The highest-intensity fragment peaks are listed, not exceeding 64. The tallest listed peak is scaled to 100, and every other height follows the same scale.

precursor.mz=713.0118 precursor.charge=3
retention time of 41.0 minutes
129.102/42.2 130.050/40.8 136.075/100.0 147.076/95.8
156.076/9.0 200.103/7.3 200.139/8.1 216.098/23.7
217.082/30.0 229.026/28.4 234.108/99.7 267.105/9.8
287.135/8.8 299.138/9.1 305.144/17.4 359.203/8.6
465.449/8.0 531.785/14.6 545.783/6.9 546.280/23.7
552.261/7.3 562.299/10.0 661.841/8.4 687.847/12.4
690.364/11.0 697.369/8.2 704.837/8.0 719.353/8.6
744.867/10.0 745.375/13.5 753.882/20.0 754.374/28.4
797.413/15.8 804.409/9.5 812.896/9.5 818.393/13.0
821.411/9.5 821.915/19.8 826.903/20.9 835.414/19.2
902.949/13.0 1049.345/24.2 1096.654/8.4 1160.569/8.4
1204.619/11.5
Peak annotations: 136.075: immonium Y; 234.108: y2; 147.076: y1; 130.050: y1-NH3; 217.082: y2-NH3; 546.280: b10 2+; 216.098: y2-H2O; 826.903: b15-NH3 2+; 753.882: b14 2+; 835.414: b15 2+; 305.144: y3; 745.375: b14-NH3 2+; 687.847: b13-H2O 2+; 1204.619: b11; 690.364: b6; 744.867: b14-H2O 2+; 562.299: b5; 287.135: y3-H2O; 200.139: b2; 200.103: internal AQ
Ranking: {"KAQAYQTGKDISTNYYASQ": 0.99}
Modified residues: none
Chemical formula: C93H141N25O33
Cleavages seen: 10 of 18
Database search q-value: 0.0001
From protein: Endoplasmin (HSP90B1, P14625)
Species: Homo sapiens
Precursor neutral mass: 2136.014 Da

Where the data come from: Species: Homo sapiens. Sample conditions: material: frontal cortex; clinical group: Alzheimer's disease. Proteins were subjected to digestion with Lys-N. Instrument: Orbitrap Eclipse; fragmentation: HCD.